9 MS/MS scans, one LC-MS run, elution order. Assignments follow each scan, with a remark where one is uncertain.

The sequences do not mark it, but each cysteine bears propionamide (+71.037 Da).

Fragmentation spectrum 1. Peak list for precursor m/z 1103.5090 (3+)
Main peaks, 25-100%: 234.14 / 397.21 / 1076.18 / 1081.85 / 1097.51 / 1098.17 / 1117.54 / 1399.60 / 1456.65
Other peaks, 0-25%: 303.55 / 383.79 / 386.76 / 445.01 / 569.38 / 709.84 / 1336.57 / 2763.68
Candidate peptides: {"TVVIRPQEQEM(+15.99)ADDFDHYTNTYQIYSK as its M+1 isotope": "very low, 30%", "TVVIRPQEQEM(+15.99)ADDFDHYTN(+0.98)TYQIYSK": "very low, 15%", "TVVIRPQEQ(+0.98)EM(+15.99)ADDFDHYTNTYQIYSK": "very low, 5%"}
A deamidated peptide is hard to tell from a heavier isotope of the unmodified one.
Annotated peaks (first sequence): 1081.85 is p-CH4SO+++; 397.21 is y3; 1097.51 is p-NH3+++; 234.14 is y2; 1117.54 is y9; 1399.60 is b23++; 569.38 is b5

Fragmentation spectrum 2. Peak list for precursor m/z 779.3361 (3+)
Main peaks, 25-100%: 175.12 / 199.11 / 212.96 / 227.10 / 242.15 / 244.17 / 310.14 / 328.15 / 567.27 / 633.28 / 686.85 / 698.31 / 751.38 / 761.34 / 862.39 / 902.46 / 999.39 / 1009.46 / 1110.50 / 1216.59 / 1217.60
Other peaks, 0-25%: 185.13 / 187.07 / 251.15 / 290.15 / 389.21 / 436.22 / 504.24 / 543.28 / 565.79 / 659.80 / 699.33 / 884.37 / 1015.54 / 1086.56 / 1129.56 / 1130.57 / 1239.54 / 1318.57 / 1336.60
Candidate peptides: {"HLANMMGEDPETFTQEDVDR as its M+1 isotope": "very high, 99%"}
Annotated peaks: 999.39 is b9; 862.39 is y7; 761.34 is y6; 1009.46 is y8; 1110.50 is y9; 227.10 is internal PE; 633.28 is y5; 175.12 is y1; 698.31 is b6; 310.14 is internal PET-H2O; 567.27 is b5; 328.15 is internal PET; 199.11 is internal PE-CO; 504.24 is y4; 251.15 is b2; 290.15 is y2; 1336.60 is y11; 185.13 is internal LA; 884.37 is b8; 1239.54 is y10; 389.21 is y3; 1318.57 is y11-H2O; 659.80 is y11-H2O++; 187.07 is internal GE; 436.22 is b4

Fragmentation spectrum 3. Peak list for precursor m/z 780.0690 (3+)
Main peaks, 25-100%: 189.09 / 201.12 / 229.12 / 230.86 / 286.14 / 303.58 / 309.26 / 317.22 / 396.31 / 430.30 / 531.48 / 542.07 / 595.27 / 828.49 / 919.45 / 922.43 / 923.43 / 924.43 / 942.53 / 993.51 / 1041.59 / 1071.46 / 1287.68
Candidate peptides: {"N(+0.98)GLLTEHNICEVNGQNVIGLK as its M+1 isotope": "high, 90%"}
Annotated peaks: 942.53 is y9; 828.49 is y8; 430.30 is y4; 1041.59 is y10; 993.51 is b9; 201.12 is internal EV-CO; 317.22 is y3; 229.12 is internal EV; 919.45 is y16++; 286.14 is b3

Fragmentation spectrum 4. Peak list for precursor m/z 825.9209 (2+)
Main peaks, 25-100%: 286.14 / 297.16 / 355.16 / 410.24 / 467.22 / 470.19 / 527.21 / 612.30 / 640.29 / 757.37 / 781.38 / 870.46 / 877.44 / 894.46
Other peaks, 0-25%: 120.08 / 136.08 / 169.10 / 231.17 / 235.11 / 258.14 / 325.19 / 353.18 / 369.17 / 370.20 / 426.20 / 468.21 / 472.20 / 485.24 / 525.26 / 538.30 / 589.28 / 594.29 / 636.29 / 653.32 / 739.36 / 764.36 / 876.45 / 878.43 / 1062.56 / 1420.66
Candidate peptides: {"QAGLDPAQLPAGEN(+0.98)GIV": "high, 85%"}
Annotated peaks: 757.37 is y8; 894.46 is b9; 297.16 is internal PAQ; 527.21 is internal PAGEN(+0.98)G; 355.16 is internal PAGE; 781.38 is b8; 877.44 is b9-NH3; 470.19 is internal PAGEN(+0.98); 467.22 is b5-H2O; 870.46 is y9; 410.24 is internal PAQL; 286.14 is internal GLD; 764.36 is b8-NH3; 231.17 is y2; 485.24 is b5; 1420.66 is b15; 468.21 is b5-NH3; 653.32 is b7; 169.10 is internal PA; 589.28 is y6; 739.36 is y8-H2O; 876.45 is b9-H2O; 1062.56 is b11; 370.20 is b4; 636.29 is b7-NH3; 353.18 is b4-NH3

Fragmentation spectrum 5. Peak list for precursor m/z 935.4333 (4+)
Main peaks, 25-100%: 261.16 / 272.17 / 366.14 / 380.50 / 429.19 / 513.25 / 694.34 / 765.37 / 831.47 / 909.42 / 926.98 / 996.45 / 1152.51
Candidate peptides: {"CPGALPEGQNNPQVCPYNLYAEQLSGSAFTCPR as its M+1 isotope": "low, 50%", "CPGALPEGQNNPQVCPYN(+0.98)LYAEQLSGSAFTCPR": "very low, 5%"}
A deamidated peptide is hard to tell from a heavier isotope of the unmodified one.
Annotated peaks (first sequence): 996.45 is y9; 1152.51 is b11; 909.42 is y8; 272.17 is y2; 694.34 is y5; 513.25 is b5; 765.37 is y6; 429.19 is y3-NH3

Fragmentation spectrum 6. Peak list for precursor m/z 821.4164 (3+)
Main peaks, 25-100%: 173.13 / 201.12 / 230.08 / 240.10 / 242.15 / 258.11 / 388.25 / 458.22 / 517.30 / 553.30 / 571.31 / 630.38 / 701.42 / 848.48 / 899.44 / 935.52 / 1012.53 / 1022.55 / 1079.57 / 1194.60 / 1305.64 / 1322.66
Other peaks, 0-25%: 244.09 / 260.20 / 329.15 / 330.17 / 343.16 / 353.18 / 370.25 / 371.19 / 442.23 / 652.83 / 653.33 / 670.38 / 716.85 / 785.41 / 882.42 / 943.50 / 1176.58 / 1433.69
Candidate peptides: {"TVEQIVDNLQQDGSSFALEQLK": "very high, 99%"}
Annotated peaks: 173.13 is a2; 701.42 is y6; 1194.60 is y11; 1079.57 is y10; 935.52 is y8; 848.48 is y7; 201.12 is b2; 517.30 is y4; 571.31 is b5; 630.38 is y5; 458.22 is b4; 258.11 is internal EQ; 1322.66 is y12; 1305.64 is y12-NH3; 240.10 is internal EQ-H2O; 1012.53 is b9; 899.44 is b8; 388.25 is y3; 230.08 is internal DN; 1022.55 is y9; 242.15 is internal QI; 553.30 is b5-H2O; 260.20 is y2; 670.38 is b6; 882.42 is b8-NH3; 442.23 is internal IVDN; 330.17 is b3; 343.16 is internal DNL; 716.85 is y13-H2O++; 329.15 is internal VDN; 244.09 is internal QD; 1433.69 is y13-NH3; 652.83 is y12-H2O++; 785.41 is b7; 1176.58 is y11-H2O

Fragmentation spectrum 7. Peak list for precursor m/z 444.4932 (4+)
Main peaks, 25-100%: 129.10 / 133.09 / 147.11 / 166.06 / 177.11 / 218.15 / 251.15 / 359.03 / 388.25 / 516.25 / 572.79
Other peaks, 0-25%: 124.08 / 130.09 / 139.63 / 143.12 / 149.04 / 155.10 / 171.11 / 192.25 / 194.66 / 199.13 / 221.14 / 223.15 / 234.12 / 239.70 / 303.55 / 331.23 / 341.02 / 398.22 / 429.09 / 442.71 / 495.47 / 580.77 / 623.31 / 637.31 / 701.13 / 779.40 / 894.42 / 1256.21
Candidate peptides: {"IHFIMHHLDELGLAK as its M+1 isotope": "very high, 99%"}
Annotated peaks: 388.25 is y4; 251.15 is b2; 218.15 is y2; 129.10 is y1-H2O; 572.79 is b9++; 147.11 is y1; 130.09 is y1-NH3; 779.40 is b6; 398.22 is b3; 223.15 is a2; 637.31 is b10++; 331.23 is y3

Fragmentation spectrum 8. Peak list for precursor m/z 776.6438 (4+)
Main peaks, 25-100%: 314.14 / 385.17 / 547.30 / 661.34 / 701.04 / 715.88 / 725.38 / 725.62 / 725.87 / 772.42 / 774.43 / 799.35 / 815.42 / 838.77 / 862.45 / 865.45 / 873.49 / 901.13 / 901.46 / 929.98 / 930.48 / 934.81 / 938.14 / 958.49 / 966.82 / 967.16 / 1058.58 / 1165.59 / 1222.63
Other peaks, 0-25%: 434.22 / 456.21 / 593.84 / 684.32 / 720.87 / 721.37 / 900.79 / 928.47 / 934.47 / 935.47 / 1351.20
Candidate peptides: {"GFPTDAALDDIKEWLEDKGQVLNIQMR as its M+1 isotope": "very high, 99%"}
Annotated peaks: 725.62 is y25++++ isotope; 774.43 is y6; 967.16 is y25+++ isotope; 725.87 is y25++++ 2nd isotope; 725.38 is y25++++; 901.13 is y23+++ isotope; 661.34 is y5; 873.49 is y7; 930.48 is y15++ isotope; 934.81 is y24+++ isotope; 314.14 is internal PTD; 1058.58 is y9; 1165.59 is y19++; 929.98 is y15++; 865.45 is y14++; 385.17 is internal PTDA; 966.82 is y25+++; 862.45 is y22+++; 547.30 is y4; 715.88 is y12++; 772.42 is y13++; 838.77 is y21+++; 900.79 is y23+++; 934.47 is y24+++; 434.22 is y3; 593.84 is y10++; 456.21 is internal PTDAA

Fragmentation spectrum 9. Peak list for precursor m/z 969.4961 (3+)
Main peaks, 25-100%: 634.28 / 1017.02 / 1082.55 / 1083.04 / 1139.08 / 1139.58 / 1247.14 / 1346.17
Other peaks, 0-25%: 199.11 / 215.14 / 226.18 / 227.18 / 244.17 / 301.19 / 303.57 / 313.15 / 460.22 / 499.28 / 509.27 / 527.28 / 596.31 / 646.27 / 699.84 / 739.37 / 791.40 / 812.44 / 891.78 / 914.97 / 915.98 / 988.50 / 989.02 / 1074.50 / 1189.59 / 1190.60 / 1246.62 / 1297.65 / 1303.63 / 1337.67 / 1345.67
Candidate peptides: {"TLPTNTLMGFGAFAALTTFWYATRPR as its M+2 isotope": "moderate, 80%", "TLPTN(+0.98)TLMGFGAFAALTTFWYATRPR as its M+1 isotope": "very low, 5%"}
A deamidated peptide is hard to tell from a heavier isotope of the unmodified one.
Annotated peaks (first sequence): 1083.04 is y19++ isotope; 1017.02 is y18++; 1139.58 is y20++ isotope; 1082.55 is y19++; 1346.17 is y24++ isotope; 1139.08 is y20++; 1189.59 is y21++; 313.15 is internal PTN; 1246.62 is y22++; 914.97 is y16++; 1345.67 is y24++; 988.50 is y17++; 215.14 is b2; 509.27 is b5-H2O; 527.28 is b5; 499.28 is a5; 460.22 is internal NTLM

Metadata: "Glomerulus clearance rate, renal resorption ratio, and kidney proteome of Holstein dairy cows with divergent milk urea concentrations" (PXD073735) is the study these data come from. The sample analysed here came from Bos taurus. The sample: strain: German Holstein; material: kidney cortex and medulla; medium: total mixed ration, 15% crude protein. Enzyme used for proteolysis: trypsin. Measured on Q Exactive HF.